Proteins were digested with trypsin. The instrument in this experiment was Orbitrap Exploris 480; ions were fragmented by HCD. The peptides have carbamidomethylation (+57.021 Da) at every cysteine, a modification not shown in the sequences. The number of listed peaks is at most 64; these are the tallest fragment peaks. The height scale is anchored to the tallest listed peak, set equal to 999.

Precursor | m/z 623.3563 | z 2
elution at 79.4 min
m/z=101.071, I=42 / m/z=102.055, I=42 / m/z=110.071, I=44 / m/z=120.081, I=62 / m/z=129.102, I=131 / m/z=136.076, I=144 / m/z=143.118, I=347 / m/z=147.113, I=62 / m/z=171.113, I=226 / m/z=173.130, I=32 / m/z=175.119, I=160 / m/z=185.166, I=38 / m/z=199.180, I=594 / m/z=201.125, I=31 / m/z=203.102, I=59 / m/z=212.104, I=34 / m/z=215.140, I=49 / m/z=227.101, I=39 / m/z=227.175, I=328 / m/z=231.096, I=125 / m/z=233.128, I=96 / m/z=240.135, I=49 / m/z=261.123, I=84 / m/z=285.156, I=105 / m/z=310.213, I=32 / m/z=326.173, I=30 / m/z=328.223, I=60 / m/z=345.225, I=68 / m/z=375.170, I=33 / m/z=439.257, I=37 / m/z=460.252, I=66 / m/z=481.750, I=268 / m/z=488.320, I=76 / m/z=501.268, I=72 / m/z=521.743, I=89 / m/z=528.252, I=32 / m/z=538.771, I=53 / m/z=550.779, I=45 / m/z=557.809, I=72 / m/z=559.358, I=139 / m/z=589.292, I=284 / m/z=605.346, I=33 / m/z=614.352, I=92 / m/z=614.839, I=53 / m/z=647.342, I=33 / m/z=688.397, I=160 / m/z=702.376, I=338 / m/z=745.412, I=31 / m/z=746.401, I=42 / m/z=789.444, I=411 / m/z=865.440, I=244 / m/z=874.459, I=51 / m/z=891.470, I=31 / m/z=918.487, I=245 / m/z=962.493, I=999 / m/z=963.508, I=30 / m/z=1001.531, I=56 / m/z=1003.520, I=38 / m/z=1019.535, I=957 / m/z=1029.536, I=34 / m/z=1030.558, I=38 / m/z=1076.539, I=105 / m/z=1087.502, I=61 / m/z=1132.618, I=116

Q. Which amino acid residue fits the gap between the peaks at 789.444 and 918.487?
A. A residue mass of 129.043, that of glutamate (E), matches the observed gap of 129.043.

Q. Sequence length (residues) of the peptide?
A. The peptide has 11 residues.

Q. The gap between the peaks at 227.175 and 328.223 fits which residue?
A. For a gap of 101.048, the match is threonine (T), with residue mass 101.048.

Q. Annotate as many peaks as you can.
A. 175.12 y1, 488.32 y4, 559.36 y5, 688.40 y6, 789.44 y7, 918.49 y8, 1019.54 y9, 1132.62 y10, 227.18 b2, 328.22 b3, 1001.53 y9-H2O, 501.27 y9-H2O^2, 557.81 y10-H2O^2, 310.21 b3-H2O, 439.26 b4-H2O, 199.18 a2, 614.35 precursor-H2O^2, 614.84 precursor-NH3^2, 173.13 internal SL-CO, 201.13 internal SL, 203.10 internal TE-CO, 215.14 internal LT, 231.10 internal TE, 102.06 E immonium

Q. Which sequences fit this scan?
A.
#1 ILTETEASLIR (0.99)
Apparently also in the isolation window: GLNPYIEDVAR, charge 2, m/z 623.82; its peaks: 171.11 b2, 285.16 b3, 345.23 y3, 460.25 y4, 589.29 y5, 702.38 y6, 865.44 y7, 962.49 y8, 1076.54 y9